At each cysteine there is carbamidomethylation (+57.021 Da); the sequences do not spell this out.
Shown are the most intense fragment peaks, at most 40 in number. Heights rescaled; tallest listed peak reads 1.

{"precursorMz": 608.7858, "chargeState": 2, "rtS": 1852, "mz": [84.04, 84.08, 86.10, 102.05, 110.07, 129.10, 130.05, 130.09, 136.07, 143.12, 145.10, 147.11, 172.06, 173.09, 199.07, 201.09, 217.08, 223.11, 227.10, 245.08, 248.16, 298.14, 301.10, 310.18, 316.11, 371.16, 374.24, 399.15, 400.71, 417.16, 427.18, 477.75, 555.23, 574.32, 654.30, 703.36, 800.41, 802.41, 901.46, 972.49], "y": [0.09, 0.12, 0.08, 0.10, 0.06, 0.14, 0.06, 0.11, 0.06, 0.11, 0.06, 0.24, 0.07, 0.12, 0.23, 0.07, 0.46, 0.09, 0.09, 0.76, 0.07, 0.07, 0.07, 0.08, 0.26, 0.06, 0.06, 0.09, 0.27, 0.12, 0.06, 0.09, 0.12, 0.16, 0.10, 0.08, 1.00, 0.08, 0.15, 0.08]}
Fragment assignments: imm(E-H2O) = 84.04, imm(K-NH3) = 84.08, imm(E) = 102.05, y1-H2O = 129.10, y1-NH3 = 130.09, int(AT-CO) = 145.10, y1 = 147.11, int(AT) = 173.09, int(EA) = 201.09, a2 = 217.08, int(PE) = 227.10, b2 = 245.08, int(PEA) = 298.14, b3 = 316.11, y3 = 374.24, b4-H2O = 399.15, y7^2+ = 400.71, b4 = 417.16, y9-H2O^2+ = 477.75, y5 = 574.32, int(PEAEQV) = 654.30, y6 = 703.36, y7 = 800.41, y8 = 901.46, y9 = 972.49
Top candidate: N(deam)EATPEAEQVK
Est. probability: 98%
Chemical formula: C50H81N13O22
Monoisotopic mass: 1215.5619 Da
Mass error: -4.0 ppm
Backbone bonds with an ion: 7 of 10
Species: Saccharomyces cerevisiae
Residues whose order the peaks leave open: N1-E2, A7-E8, Q9-V10

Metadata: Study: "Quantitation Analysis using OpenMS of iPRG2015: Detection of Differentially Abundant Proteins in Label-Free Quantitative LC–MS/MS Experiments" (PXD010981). The material is from Saccharomyces cerevisiae. Experimental condition: strain: S288c (ATCC 204508); material: tryptic digest of whole cells with spiked-in protein digests; spike-in mixture: sample 1. Protease for the digest: trypsin. Instrument: Q Exactive; fragmentation: HCD.